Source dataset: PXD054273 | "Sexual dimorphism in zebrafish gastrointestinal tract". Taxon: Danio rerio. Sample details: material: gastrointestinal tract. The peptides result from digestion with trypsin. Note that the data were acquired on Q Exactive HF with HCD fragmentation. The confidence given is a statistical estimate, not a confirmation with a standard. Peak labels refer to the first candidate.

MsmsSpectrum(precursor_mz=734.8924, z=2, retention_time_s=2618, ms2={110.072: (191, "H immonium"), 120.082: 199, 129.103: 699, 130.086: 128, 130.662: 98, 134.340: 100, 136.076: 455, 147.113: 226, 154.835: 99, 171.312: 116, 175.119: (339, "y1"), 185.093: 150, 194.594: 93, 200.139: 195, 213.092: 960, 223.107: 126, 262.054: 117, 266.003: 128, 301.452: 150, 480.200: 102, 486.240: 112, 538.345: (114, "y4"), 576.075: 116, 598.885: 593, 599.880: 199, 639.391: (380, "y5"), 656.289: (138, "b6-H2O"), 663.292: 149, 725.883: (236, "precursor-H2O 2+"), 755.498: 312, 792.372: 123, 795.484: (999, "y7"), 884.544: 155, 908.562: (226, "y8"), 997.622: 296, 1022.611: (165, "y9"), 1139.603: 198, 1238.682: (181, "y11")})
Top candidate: ETTDNLGVTHLLR (prob. 99%)
Formula: C62H105N19O22; Matched intensity: 32%; Bonds covered: 7 of 12; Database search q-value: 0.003; Protein match: Cytochrome b-c1 complex subunit 2, mitochondrial (uqcrc2b, Q6IQ59); Location: 73-85; Stretches of unproven order: E1-T2, T3-D4, G7-V8, H10-L12